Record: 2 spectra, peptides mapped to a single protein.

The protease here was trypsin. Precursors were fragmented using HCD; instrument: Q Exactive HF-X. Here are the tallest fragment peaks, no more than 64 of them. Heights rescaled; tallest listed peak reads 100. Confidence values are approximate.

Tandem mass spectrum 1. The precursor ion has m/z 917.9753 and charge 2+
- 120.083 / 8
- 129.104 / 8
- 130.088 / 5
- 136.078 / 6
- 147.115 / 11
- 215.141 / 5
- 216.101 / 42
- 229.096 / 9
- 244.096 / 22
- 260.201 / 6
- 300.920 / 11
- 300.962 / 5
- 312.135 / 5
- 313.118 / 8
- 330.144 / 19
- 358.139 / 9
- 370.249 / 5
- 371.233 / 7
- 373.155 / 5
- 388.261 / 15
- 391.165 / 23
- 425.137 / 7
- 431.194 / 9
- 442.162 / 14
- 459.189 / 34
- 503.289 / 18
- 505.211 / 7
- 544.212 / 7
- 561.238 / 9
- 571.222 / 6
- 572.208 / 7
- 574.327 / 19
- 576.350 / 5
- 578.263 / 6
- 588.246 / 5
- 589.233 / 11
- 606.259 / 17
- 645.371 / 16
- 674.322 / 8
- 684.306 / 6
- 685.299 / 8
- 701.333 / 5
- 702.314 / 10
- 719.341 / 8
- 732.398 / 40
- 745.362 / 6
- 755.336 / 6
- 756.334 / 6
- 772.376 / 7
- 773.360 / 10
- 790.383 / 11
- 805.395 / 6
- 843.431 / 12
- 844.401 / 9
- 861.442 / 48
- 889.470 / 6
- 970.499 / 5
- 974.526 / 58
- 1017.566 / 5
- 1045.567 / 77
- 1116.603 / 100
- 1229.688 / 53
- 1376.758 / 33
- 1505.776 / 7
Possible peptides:
1) TNNEFLAALESAADQIK | 99%
Explained peaks: 147.115: y1 | 260.201: y2 | 388.261: y3 | 503.289: y4 | 574.327: y5 | 732.398: y7 | 861.442: y8 | 974.526: y9 | 1045.567: y10 | 1116.603: y11 | 1229.688: y12 | 1376.758: y13 | 216.101: b2 | 330.144: b3 | 459.189: b4 | 606.259: b5 | 719.341: b6 | 790.383: b7 | 129.104: y1-H2O | 130.088: y1-NH3 | 370.249: y3-H2O | 371.233: y3-NH3 | 843.431: y8-H2O | 312.135: b3-H2O | 313.118: b3-NH3 | 442.162: b4-NH3 | 588.246: b5-H2O | 589.233: b5-NH3 | 701.333: b6-H2O | 702.314: b6-NH3 | 772.376: b7-H2O | 773.360: b7-NH3 | 844.401: b8-NH3 | 431.194: a4 | 578.263: a5 | 229.096: int NN | 244.096: int NE | 358.139: int NNE | 373.155: int NEF-H2O | 391.165: int NEF | 505.211: int NNEF | 120.083: F immonium

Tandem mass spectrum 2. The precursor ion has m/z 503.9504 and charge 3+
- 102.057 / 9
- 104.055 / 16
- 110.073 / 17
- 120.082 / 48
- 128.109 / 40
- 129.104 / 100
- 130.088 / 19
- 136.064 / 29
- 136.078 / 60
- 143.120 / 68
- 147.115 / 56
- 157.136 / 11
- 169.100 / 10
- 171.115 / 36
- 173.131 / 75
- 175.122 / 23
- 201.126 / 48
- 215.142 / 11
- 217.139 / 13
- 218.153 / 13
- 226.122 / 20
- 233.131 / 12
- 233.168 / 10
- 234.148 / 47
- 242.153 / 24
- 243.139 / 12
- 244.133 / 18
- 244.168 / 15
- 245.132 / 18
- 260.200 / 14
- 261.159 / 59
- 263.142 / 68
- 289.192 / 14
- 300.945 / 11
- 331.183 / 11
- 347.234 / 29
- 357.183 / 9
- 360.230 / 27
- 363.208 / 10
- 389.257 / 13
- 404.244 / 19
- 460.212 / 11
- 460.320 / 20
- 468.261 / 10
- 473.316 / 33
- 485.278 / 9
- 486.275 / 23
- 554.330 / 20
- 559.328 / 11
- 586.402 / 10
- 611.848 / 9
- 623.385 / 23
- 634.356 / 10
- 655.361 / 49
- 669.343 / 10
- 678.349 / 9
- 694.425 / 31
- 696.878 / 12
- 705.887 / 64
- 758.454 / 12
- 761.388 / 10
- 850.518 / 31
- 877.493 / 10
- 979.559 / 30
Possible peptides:
1) VTSDKEGVAYLLSK | 99%
Explained peaks: 147.115: y1 | 234.148: y2 | 347.234: y3 | 460.320: y4 | 623.385: y5 | 694.425: y6 | 850.518: y8 | 979.559: y9 | 554.330: y10 2+ | 611.848: y11 2+ | 655.361: y12 2+ | 705.887: y13 2+ | 201.126: b2 | 129.104: y1-H2O | 130.088: y1-NH3 | 696.878: y13-H2O 2+ | 173.131: a2 | 357.183: int EGVA | 460.212: int SDKE | 102.057: E immonium | 136.078: Y immonium

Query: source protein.
30S ribosomal protein S1 (rpsA, A0AB35G0T7, Leuconostoc gelidum).

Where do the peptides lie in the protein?
TNNEFLAALESAADQIK (4-20), VTSDKEGVAYLLSK (81-94).

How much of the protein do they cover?
A total of 31 of 397 residues (8%).